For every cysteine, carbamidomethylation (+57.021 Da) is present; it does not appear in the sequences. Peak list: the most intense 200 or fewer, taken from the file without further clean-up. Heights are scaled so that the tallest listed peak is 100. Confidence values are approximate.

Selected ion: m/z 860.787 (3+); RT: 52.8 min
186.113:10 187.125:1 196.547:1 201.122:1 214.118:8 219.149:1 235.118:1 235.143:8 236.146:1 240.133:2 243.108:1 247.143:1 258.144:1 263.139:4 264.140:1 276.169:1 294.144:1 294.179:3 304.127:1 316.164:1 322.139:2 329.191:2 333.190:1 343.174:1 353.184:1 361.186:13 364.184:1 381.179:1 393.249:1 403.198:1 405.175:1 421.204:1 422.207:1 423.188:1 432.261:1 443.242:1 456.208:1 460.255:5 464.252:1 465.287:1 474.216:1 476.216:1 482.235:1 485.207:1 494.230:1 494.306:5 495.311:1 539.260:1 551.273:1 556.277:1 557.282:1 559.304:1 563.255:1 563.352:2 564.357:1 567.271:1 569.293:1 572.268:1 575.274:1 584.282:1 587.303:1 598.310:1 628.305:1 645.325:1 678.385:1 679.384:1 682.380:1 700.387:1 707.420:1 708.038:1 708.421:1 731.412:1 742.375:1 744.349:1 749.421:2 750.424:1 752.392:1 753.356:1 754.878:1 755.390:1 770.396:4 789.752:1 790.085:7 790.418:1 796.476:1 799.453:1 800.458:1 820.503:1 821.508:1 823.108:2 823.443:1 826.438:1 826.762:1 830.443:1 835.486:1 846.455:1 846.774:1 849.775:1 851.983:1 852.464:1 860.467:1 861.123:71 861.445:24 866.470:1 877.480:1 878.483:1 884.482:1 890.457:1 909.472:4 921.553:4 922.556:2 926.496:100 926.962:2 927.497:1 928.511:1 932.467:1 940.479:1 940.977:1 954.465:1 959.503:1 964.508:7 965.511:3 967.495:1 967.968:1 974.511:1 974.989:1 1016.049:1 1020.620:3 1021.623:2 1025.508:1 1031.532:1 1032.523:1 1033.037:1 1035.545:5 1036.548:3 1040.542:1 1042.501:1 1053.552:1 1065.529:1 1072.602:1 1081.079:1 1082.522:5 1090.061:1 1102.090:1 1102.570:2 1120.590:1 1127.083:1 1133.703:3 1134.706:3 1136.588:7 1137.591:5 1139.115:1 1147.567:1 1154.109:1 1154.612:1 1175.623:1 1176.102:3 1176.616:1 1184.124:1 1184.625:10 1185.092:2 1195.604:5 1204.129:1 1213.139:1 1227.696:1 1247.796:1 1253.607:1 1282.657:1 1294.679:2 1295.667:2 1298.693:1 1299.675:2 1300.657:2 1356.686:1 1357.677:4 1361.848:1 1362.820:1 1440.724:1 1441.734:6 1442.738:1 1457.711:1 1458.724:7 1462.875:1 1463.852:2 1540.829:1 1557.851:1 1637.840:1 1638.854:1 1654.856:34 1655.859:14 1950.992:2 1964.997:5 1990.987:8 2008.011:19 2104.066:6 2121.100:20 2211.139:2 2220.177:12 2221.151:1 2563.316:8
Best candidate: NVFVIGATNRPEQLDPALCRPGR 0.90
Elemental formula: C111H182N36O33S
Share of listed intensity explained: 46%
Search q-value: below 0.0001
Protein's organism: Sordaria macrospora
Residues the ladder does not order: N1-V2, T8-R10, P11-E12, L14-D15, P16-L18, C19-R20, P21-R23
Peak annotations:
ion	m/z
b2+	214.118
internal-VF-CO	219.149
internal-VF	247.143
y3+	329.191
a3+	333.190
b3-H2O+	343.174
b3+	361.186
a4+	432.261
b4+	460.255
y10-NH3++	569.293
internal-PALCR	598.310
y5-NH3+	628.305
y5+	645.325
y13++	754.878
y21+++	789.752
y8-NH3+	909.472
y8+	926.496
y8+ M+1	927.497
y16++	940.479
b18-H2O++	959.503
y17-NH3++	967.495
b10+	1072.602
y10-H2O+	1136.588
y10-H2O+ M+1	1137.591
y10+	1154.612
y21++	1184.124
y11+	1282.657
b12+	1298.693
b15-NH3+	1637.840
b15-NH3+ M+1	1638.854
b15+	1654.856
b15+ M+1	1655.859
y17+	1950.992
y18-NH3+	1990.987
y18+	2008.011
y19-NH3+	2104.066
y19+	2121.100
y20+	2220.177

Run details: This sample is of Sordaria macrospora origin. Sample details: strain: R19027 (wild type); genotype: wild type; genome: PRJNA391581; material: mycelium; time: 7 days; medium: BMM liquid medium; method: trypsin digestion, pH 8. Enzyme used for proteolysis: trypsin.